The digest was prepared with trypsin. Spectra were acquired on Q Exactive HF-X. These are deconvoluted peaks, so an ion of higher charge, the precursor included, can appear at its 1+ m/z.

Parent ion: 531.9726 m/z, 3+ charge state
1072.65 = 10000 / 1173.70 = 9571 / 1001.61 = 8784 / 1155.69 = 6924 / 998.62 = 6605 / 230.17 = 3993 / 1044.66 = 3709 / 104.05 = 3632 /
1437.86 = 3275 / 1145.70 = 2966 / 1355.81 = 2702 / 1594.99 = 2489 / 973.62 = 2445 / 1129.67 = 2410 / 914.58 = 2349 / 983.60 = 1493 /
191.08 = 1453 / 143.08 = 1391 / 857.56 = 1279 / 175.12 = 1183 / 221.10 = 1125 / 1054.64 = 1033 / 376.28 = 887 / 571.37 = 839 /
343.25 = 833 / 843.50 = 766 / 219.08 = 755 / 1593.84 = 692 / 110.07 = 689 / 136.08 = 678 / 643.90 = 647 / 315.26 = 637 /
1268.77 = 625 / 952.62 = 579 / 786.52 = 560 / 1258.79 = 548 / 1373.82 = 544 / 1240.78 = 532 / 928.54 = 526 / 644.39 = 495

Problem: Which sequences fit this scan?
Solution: [TMT6plex]-AK[TMT6plex]AGAGSATLSMA (prob. 99%)

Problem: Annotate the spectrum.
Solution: 104.05 [M immonium], 191.08 [SM-CO internal], 219.08 [SM internal], 221.10 [y2], 230.17 [cleaved tag], 643.90 [b10 2+], 786.52 [b4], 857.56 [b5], 914.58 [b6], 973.62 [a7], 983.60 [b7-H2O], 1001.61 [b7], 1044.66 [a8], 1054.64 [b8-H2O], 1072.65 [b8], 1145.70 [a9], 1155.69 [b9-H2O], 1173.70 [b9], 1268.77 [b10-H2O], 1355.81 [b11-H2O], 1373.82 [b11]

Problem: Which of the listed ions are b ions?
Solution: b4, b5, b6, b7, b8, b9, b10 and b11.